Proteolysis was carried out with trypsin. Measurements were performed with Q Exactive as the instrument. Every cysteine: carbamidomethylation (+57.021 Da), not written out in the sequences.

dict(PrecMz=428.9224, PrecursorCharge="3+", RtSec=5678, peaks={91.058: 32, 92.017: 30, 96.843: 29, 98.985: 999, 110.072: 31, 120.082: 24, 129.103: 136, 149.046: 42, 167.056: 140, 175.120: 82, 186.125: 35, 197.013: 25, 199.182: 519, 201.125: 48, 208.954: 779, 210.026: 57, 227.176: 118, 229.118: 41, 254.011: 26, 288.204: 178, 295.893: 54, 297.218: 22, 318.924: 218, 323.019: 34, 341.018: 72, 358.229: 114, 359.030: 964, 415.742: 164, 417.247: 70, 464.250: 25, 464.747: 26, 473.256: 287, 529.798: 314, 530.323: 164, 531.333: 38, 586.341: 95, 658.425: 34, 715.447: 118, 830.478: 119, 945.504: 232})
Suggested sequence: LLIDDGKLELR 0.99
Mods: none; Cleavages seen: 9 of 10; Observed mass: 1283.745 Da; Stretches of unproven order: K7-L8
Assigned peaks: 175.120 y1 | 288.204 y2 | 417.247 y3 | 658.425 y5 | 715.447 y6 | 358.229 y6^2 | 830.478 y7 | 415.742 y7^2 | 945.504 y8 | 473.256 y8^2 | 529.798 y9^2 | 586.341 y10^2 | 227.176 b2 | 464.250 y8-H2O^2 | 464.747 y8-NH3^2 | 199.182 a2 | 186.125 GK internal | 201.125 ID-CO internal | 229.118 ID internal